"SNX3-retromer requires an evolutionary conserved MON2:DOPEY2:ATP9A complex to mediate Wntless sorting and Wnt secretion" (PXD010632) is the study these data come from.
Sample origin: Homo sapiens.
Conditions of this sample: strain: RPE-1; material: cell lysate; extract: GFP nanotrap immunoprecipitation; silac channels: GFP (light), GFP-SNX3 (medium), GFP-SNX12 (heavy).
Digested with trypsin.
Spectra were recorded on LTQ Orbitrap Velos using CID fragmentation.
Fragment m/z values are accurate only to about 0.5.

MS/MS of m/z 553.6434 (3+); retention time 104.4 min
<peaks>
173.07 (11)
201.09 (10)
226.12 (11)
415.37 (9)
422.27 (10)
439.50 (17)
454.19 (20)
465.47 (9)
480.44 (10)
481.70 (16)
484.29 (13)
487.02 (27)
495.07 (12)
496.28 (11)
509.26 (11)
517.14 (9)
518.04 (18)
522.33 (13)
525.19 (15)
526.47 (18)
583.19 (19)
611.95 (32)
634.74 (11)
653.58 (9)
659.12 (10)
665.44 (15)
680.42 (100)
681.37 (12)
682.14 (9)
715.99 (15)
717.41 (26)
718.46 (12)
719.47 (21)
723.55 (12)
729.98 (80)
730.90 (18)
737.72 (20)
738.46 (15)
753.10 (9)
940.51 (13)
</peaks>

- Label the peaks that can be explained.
  173.07: a2, 201.09: b2, 226.12: y2, 454.19: y11³⁺, 484.29: y4, 611.95: y10²⁺, 665.44: b6, 680.42: y11²⁺, 717.41: b12²⁺, 719.47: y6, 729.98: y12²⁺, 753.10: b13²⁺, 940.51: b8

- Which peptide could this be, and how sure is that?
  SLVHDLFQK(+8.01)VEEAK(+8.01)
Conf.: 99%